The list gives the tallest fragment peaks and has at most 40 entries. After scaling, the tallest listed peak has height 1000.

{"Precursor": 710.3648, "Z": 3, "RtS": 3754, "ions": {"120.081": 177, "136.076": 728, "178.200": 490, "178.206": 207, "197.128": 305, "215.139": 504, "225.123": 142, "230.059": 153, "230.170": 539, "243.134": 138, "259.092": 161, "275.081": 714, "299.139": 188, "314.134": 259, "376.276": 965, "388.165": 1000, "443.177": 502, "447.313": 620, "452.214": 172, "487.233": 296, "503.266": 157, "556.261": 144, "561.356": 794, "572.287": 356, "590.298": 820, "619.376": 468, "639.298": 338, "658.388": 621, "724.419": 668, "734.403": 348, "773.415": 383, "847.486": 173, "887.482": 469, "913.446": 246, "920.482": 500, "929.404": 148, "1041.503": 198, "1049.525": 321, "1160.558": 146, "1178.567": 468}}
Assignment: C[Carbamidomethyl]NLVPTDEITVYYNAK[TMT6plex]
Certainty: firm, 99%
Alternatives: none close
PTMs: carbamidomethylation on C1 and a TMT 6/10/11-plex tag on K16 | Mass error: +0.6 ppm | From protein: Isoleucine--tRNA ligase, cytoplasmic (Iars1, Q8BU30) | Residues: 1001-1016 | Protein's organism: Mus musculus | Neutral mass: 2128.073 Da | Order taken from the database: C1-N2, P5-E8, I9-V11
Fragment assignments: 376.28 (y1); 447.31 (y2); 561.36 (y3); 724.42 (y4); 887.48 (y5); 275.08 (b2); 388.17 (b3); 487.23 (b4); 929.40 (b8); 197.13 (internal VP); 215.14 (internal IT); 225.12 (internal EI-H2O); 243.13 (internal EI); 314.13 (internal PTD); 443.18 (internal PTDE); 556.26 (internal PTDEI); 136.08 (imm(Y)); 230.17 (tag ion)

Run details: Species: Mus musculus. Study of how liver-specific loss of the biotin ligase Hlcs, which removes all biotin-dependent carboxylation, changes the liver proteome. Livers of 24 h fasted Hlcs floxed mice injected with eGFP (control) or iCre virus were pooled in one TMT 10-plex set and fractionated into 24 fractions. Experimental condition: run type: fraction series; material: liver; genotype: Hlcs floxed; time: 24 h fasted; tmt mix: eGFP-injected control and iCre-injected Hlcs liver knockout; fraction: 16. The proteins underwent trypsin digestion. Tandem mass spectra were obtained on Orbitrap Fusion Lumos by means of HCD fragmentation.